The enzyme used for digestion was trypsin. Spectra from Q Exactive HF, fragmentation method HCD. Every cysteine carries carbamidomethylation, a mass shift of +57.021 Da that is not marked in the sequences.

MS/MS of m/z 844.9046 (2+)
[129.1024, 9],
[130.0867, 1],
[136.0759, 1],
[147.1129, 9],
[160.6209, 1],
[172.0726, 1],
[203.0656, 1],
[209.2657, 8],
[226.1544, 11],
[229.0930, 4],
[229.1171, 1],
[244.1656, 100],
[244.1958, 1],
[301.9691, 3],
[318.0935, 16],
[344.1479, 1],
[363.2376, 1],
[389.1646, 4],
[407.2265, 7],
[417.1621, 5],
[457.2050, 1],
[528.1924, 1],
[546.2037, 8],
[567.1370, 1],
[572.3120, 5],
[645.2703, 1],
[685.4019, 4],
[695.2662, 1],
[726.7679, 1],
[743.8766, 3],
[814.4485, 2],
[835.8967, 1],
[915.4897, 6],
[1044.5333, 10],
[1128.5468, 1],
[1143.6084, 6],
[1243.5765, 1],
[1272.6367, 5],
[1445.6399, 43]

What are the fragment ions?
y1 +K = 147.1129 | y2 +P = 244.1656 | y5 +GRD = 572.3120 | y6 +L = 685.4019 | y7 +E = 814.4485 | y8 +T = 915.4897 | y9 +E = 1044.5333 | y10 +V = 1143.6084 | y11 +E = 1272.6367 | y13(2+) +DV = 743.8766 | b2 +SD = 203.0656 | b3 +D = 318.0935 | b4 +V = 417.1621 | b5 +E = 546.2037 | b6 +V = 645.2703 | b13 = 1445.6399 | y1-18 = 129.1024 | y1-17 = 130.0867 | y2-18 = 226.1544 | b5-18 = 528.1924 | a4 = 389.1646 | precursor-18(2+) = 835.8967 | int(VE) = 229.1171 | int(DVE) = 344.1479

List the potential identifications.
#1 SDDVEVETELGRDPK | 99%

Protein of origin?
Low-temperature-induced 78 kDa protein (RD29A, Q06738), residues 449 to 463; number of other genes with the same peptide: 2.

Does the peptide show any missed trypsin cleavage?
1, namely after R12.